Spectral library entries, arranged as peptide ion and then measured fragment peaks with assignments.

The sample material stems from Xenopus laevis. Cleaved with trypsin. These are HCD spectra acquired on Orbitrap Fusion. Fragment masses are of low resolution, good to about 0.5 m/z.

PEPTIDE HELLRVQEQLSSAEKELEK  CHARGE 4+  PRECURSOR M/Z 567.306
Masse 935.46, Int. 100
Masse 129.13, Int. 73 = y1-H2O
Masse 655.30, Int. 72
Masse 201.08, Int. 55
Masse 173.08, Int. 49
Masse 657.21, Int. 44
Masse 312.11, Int. 43
Masse 933.31, Int. 39 = y8
Masse 258.15, Int. 38 = y2-H2O
Masse 542.30, Int. 38
Masse 147.12, Int. 35 = y1
Masse 667.58, Int. 35 = b11 2+ or y17 3+
Masse 130.09, Int. 34
Masse 503.43, Int. 34 = b8 2+
Masse 807.45, Int. 33
Masse 624.27, Int. 29
Masse 626.92, Int. 29 = b16 3+
Masse 267.08, Int. 28 = b2
Masse 517.96, Int. 28
Masse 934.36, Int. 25 = y8 isotope
Masse 720.50, Int. 25 = a6
Masse 768.33, Int. 24
Masse 659.44, Int. 24
Masse 701.62, Int. 23
Masse 493.36, Int. 23 = b4
Masse 841.17, Int. 22
Masse 485.16, Int. 21
Masse 136.15, Int. 21
Masse 467.25, Int. 20 = y8 2+
Masse 797.53, Int. 20
Masse 810.92, Int. 19 = b14 2+
Masse 175.22, Int. 19
Masse 702.44, Int. 18
Masse 468.30, Int. 18
Masse 277.15, Int. 18
Masse 846.12, Int. 18
Masse 240.07, Int. 17
Masse 805.76, Int. 16
Masse 804.28, Int. 16
Masse 407.17, Int. 16
Masse 424.14, Int. 16
Masse 711.45, Int. 16
Masse 391.76, Int. 15
Masse 294.35, Int. 15
Masse 1020.58, Int. 15 = y9
Masse 1021.46, Int. 15
Masse 1046.52, Int. 14
Masse 393.21, Int. 13
Masse 389.07, Int. 13 = y3
Masse 313.23, Int. 13
Masse 358.12, Int. 13
Masse 955.41, Int. 11
Masse 944.25, Int. 10 = y16 2+
Masse 915.21, Int. 9
Masse 1027.58, Int. 8
Masse 1092.81, Int. 8
Masse 1134.45, Int. 7
Masse 1019.48, Int. 7
Masse 1156.73, Int. 6
Masse 1150.68, Int. 5
Masse 1128.10, Int. 5
Masse 1233.33, Int. 4
Masse 1124.80, Int. 4
Masse 1238.91, Int. 4
Masse 1435.01, Int. 3
Masse 1165.38, Int. 3
Masse 1337.56, Int. 2
Masse 1230.68, Int. 2
Masse 1355.75, Int. 2
Masse 1554.94, Int. 2
Masse 1210.86, Int. 2
Masse 1218.56, Int. 2
Masse 1390.53, Int. 2 = y12
Masse 1216.45, Int. 2
Masse 1541.67, Int. 2
Masse 1322.76, Int. 2
Masse 1354.70, Int. 2
Masse 1518.28, Int. 2
Masse 1300.80, Int. 2
Masse 1491.71, Int. 2 = b13
Masse 1756.81, Int. 2
Masse 1485.64, Int. 1
Masse 1441.78, Int. 1
Estimated probability: 99%

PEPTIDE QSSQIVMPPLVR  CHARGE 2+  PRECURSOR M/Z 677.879
Masse 581.33, Int. 100 = y5
Masse 811.40, Int. 80 = y7
Masse 712.41, Int. 60 = y6
Masse 669.06, Int. 48 = p-H2O 2+
Masse 812.45, Int. 47 = y7 isotope
Masse 129.01, Int. 39
Masse 924.45, Int. 35 = y8
Masse 216.08, Int. 33 = b2
Masse 582.34, Int. 32 = y5 isotope
Masse 414.15, Int. 29 = b4-NH3
Masse 1140.59, Int. 27
Masse 713.38, Int. 27 = y6 isotope
Masse 185.13, Int. 22
Masse 527.19, Int. 22 = b5-NH3
Masse 175.10, Int. 21 = y1
Masse 571.08, Int. 20
Masse 925.50, Int. 19 = y8 isotope
Masse 198.07, Int. 18 = b2-H2O
Masse 285.01, Int. 18 = b3-H2O
Masse 136.13, Int. 17
Masse 564.33, Int. 17 = y5-NH3
Masse 147.00, Int. 16
Masse 413.12, Int. 15 = b4-H2O
Masse 369.16, Int. 15 = y3-H2O
Masse 1139.60, Int. 14 = y10
Masse 611.97, Int. 14
Masse 659.76, Int. 14
Masse 201.15, Int. 14
Masse 302.07, Int. 13
Masse 396.18, Int. 12
Masse 526.28, Int. 12 = b5-H2O
Masse 431.17, Int. 11 = b4
Masse 669.77, Int. 11
Masse 303.06, Int. 11 = b3
Masse 329.17, Int. 10
Masse 1052.58, Int. 10 = y9
Masse 1053.45, Int. 10
Masse 484.36, Int. 10 = y4
Masse 244.10, Int. 10
Masse 813.27, Int. 10
Masse 284.10, Int. 9
Masse 246.02, Int. 9
Masse 499.21, Int. 9
Masse 822.49, Int. 9
Masse 1141.56, Int. 9
Masse 470.22, Int. 8
Masse 341.13, Int. 8
Masse 892.37, Int. 8
Masse 821.39, Int. 8
Masse 1227.52, Int. 8
Masse 756.27, Int. 7 = b7-H2O
Masse 1093.47, Int. 7
Masse 757.20, Int. 7
Masse 715.76, Int. 7
Masse 778.61, Int. 6
Masse 1226.62, Int. 6 = y11
Masse 1044.57, Int. 6
Masse 987.47, Int. 6
Masse 950.25, Int. 5
Masse 913.43, Int. 5
Masse 926.31, Int. 5
Masse 1208.67, Int. 5 = y11-H2O
Masse 1020.48, Int. 5
Masse 1127.54, Int. 5
Masse 1107.46, Int. 4
Masse 1043.40, Int. 4
Masse 1126.44, Int. 4
Masse 1209.64, Int. 4
Masse 1232.53, Int. 3
Masse 1222.49, Int. 2
Masse 1360.58, Int. 2
Masse 1324.51, Int. 2
Masse 1308.55, Int. 1
Masse 1304.21, Int. 1
Masse 1358.20, Int. 1
Masse 1321.45, Int. 1
Estimated probability: 99%

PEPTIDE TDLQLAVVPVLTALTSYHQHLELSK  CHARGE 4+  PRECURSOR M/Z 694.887
Masse 969.19, Int. 100 = y17 2+
Masse 814.50, Int. 70 = y14 2+
Masse 871.12, Int. 69 = y15 2+
Masse 169.09, Int. 64
Masse 728.65, Int. 59 = y12 2+
Masse 197.10, Int. 50
Masse 646.54, Int. 48 = y17 3+
Masse 741.46, Int. 47 = b7
Masse 764.02, Int. 45 = y13 2+
Masse 961.53, Int. 45
Masse 136.08, Int. 42 = imm Y
Masse 871.89, Int. 40
Masse 875.13, Int. 40
Masse 201.09, Int. 38
Masse 671.93, Int. 38 = y11 2+
Masse 642.25, Int. 36 = b6
Masse 970.07, Int. 35
Masse 347.12, Int. 32 = y3
Masse 129.17, Int. 31 = y1-H2O
Masse 314.23, Int. 30
Masse 928.47, Int. 30
Masse 929.49, Int. 29
Masse 346.10, Int. 28
Masse 173.05, Int. 28
Masse 697.53, Int. 27
Masse 766.06, Int. 27
Masse 815.35, Int. 27
Masse 764.97, Int. 27
Masse 185.14, Int. 26
Masse 962.46, Int. 26
Masse 1342.64, Int. 25 = y11
Masse 840.41, Int. 23 = b8
Masse 476.29, Int. 23 = y4
Masse 727.39, Int. 23
Masse 234.20, Int. 22 = y2
Masse 284.15, Int. 21
Masse 242.22, Int. 21
Masse 458.17, Int. 20 = b4
Masse 481.41, Int. 20
Masse 571.35, Int. 20 = b5 or y5-H2O
Masse 1241.75, Int. 19 = y10
Masse 249.21, Int. 18
Masse 310.12, Int. 15
Masse 401.12, Int. 15
Masse 215.23, Int. 15
Masse 1023.12, Int. 15
Masse 1111.40, Int. 15
Masse 500.20, Int. 15
Masse 513.24, Int. 14
Masse 1097.36, Int. 14
Masse 355.23, Int. 14
Masse 514.32, Int. 13
Masse 1069.31, Int. 13
Masse 512.34, Int. 13
Masse 393.40, Int. 13
Masse 1343.68, Int. 13 = y11 isotope
Masse 477.40, Int. 12
Masse 1019.10, Int. 12
Masse 1154.61, Int. 12 = y9
Masse 1028.73, Int. 12
Masse 1074.61, Int. 12
Masse 482.25, Int. 12
Masse 1242.53, Int. 12
Masse 1526.75, Int. 12 = y13
Masse 586.92, Int. 11
Masse 1234.67, Int. 10
Masse 1235.86, Int. 10
Masse 1627.84, Int. 9 = y14
Masse 1103.69, Int. 9 = y20 2+
Masse 1109.27, Int. 9
Masse 1427.95, Int. 9
Masse 1161.38, Int. 9
Masse 1224.02, Int. 9 = y22 2+
Masse 1159.08, Int. 9
Masse 1456.67, Int. 8 = y12 isotope
Masse 1432.58, Int. 7
Masse 1455.84, Int. 7 = y12
Masse 1356.27, Int. 7
Masse 1463.71, Int. 7
Masse 1391.91, Int. 6
Masse 1230.24, Int. 6
Masse 1406.78, Int. 6 = a14
Masse 1350.76, Int. 6
Masse 1386.38, Int. 6
Masse 1527.77, Int. 4 = y13 isotope
Masse 1628.74, Int. 4 = y14 isotope
Masse 1636.11, Int. 3
Masse 1629.56, Int. 3
Masse 1529.69, Int. 2
Masse 1504.57, Int. 2
Masse 1566.41, Int. 2
Masse 1593.83, Int. 2
Masse 1741.74, Int. 2
Masse 1632.40, Int. 2
Masse 1630.27, Int. 1
Masse 1704.86, Int. 1
Masse 1845.90, Int. 1
Masse 1705.82, Int. 1
Estimated probability: 95%

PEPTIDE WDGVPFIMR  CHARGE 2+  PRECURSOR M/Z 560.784
Masse 663.32, Int. 100 = y5
Masse 664.29, Int. 46 = y5 isotope
Masse 159.04, Int. 36
Masse 819.38, Int. 30 = y7
Masse 359.13, Int. 24 = b3
Masse 820.42, Int. 19 = y7 isotope
Masse 170.02, Int. 19
Masse 934.43, Int. 19 = y8
Masse 285.09, Int. 16 = b2-NH3
Masse 342.09, Int. 16 = b3-NH3
Masse 130.04, Int. 15
Masse 136.00, Int. 15
Masse 332.27, Int. 15 = y5 2+
Masse 935.42, Int. 14 = y8 isotope
Masse 175.07, Int. 14 = y1
Masse 302.12, Int. 13 = b2
Masse 413.12, Int. 13
Masse 245.09, Int. 11
Masse 129.07, Int. 11
Masse 430.19, Int. 9 = a4
Masse 646.34, Int. 8 = y5-NH3
Masse 358.22, Int. 7
Masse 202.13, Int. 7
Masse 395.15, Int. 7
Masse 549.43, Int. 6
Masse 665.44, Int. 6
Masse 566.29, Int. 6 = y4
Masse 419.27, Int. 5 = y3
Masse 286.12, Int. 4
Masse 647.30, Int. 4 = y5-NH3 isotope
Masse 414.18, Int. 4
Masse 256.08, Int. 4
Masse 257.14, Int. 4
Masse 402.22, Int. 4 = y3-NH3
Masse 762.31, Int. 4 = y6
Masse 441.05, Int. 4
Masse 615.24, Int. 4
Masse 821.40, Int. 2
Masse 864.47, Int. 2
Masse 543.21, Int. 2
Masse 504.21, Int. 2
Masse 875.49, Int. 2
Masse 989.49, Int. 2
Masse 734.07, Int. 2
Masse 936.28, Int. 2
Masse 733.19, Int. 2
Masse 778.39, Int. 2
Masse 790.38, Int. 2
Masse 783.22, Int. 2
Masse 895.51, Int. 2
Masse 944.40, Int. 1
Masse 913.47, Int. 1
Masse 1004.35, Int. 1
Estimated probability: 99%

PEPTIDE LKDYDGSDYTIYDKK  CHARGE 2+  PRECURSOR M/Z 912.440
Masse 895.40, Int. 100
Masse 129.14, Int. 99 = y1-H2O
Masse 894.43, Int. 76 = b8
Masse 800.25, Int. 69
Masse 847.71, Int. 65
Masse 519.17, Int. 59
Masse 846.48, Int. 59
Masse 903.69, Int. 57 = p-H2O 2+
Masse 406.09, Int. 57
Masse 274.24, Int. 54
Masse 849.14, Int. 47
Masse 635.20, Int. 40 = b5
Masse 461.35, Int. 36
Masse 242.13, Int. 36 = b2
Masse 357.18, Int. 35 = b3
Masse 767.02, Int. 34
Masse 130.09, Int. 31
Masse 1190.60, Int. 31
Masse 1304.54, Int. 30 = y11
Masse 663.15, Int. 30
Masse 742.52, Int. 29
Masse 1302.54, Int. 28
Masse 622.13, Int. 28
Masse 722.44, Int. 26
Masse 749.19, Int. 25
Masse 507.24, Int. 25
Masse 597.11, Int. 25
Masse 750.02, Int. 25
Masse 636.21, Int. 25
Masse 977.18, Int. 25
Masse 960.46, Int. 25
Masse 783.55, Int. 24
Masse 480.42, Int. 24
Masse 1044.64, Int. 24
Masse 478.48, Int. 24
Masse 520.11, Int. 23
Masse 1105.30, Int. 23
Masse 659.28, Int. 23
Masse 186.22, Int. 23
Masse 652.37, Int. 22
Masse 278.13, Int. 22
Masse 303.30, Int. 22
Masse 175.09, Int. 22
Masse 553.41, Int. 21
Masse 275.11, Int. 21
Masse 1254.50, Int. 21 = b11-NH3
Masse 506.25, Int. 21
Masse 483.08, Int. 20
Masse 331.41, Int. 20
Masse 276.49, Int. 19
Masse 326.26, Int. 19
Masse 443.14, Int. 19
Masse 1133.66, Int. 18
Masse 328.08, Int. 18
Masse 1181.97, Int. 18
Masse 147.16, Int. 18 = y1
Masse 1468.54, Int. 17
Masse 1038.35, Int. 17
Masse 390.49, Int. 16
Masse 1170.51, Int. 16
Masse 1163.38, Int. 16
Masse 1549.71, Int. 15 = b13
Masse 1586.14, Int. 14
Masse 1039.46, Int. 14
Masse 244.15, Int. 14
Masse 1208.67, Int. 14
Masse 1531.84, Int. 13
Masse 1048.64, Int. 13
Masse 1012.43, Int. 13
Masse 1458.29, Int. 13
Masse 176.12, Int. 13
Masse 1583.72, Int. 12
Masse 1436.80, Int. 12
Masse 1060.05, Int. 12
Masse 1550.86, Int. 12 = b13 isotope
Masse 1273.20, Int. 11
Masse 1584.80, Int. 11
Masse 1394.50, Int. 11
Masse 1442.72, Int. 11
Masse 1392.81, Int. 10
Masse 1408.98, Int. 10
Masse 1288.95, Int. 10
Masse 1339.81, Int. 9
Masse 1209.79, Int. 9
Masse 1687.39, Int. 8
Masse 1696.59, Int. 8
Masse 1434.56, Int. 8 = b12
Masse 1243.53, Int. 8 = a11
Masse 1329.73, Int. 6
Masse 1650.13, Int. 5
Masse 1771.57, Int. 4
Estimated probability: 99%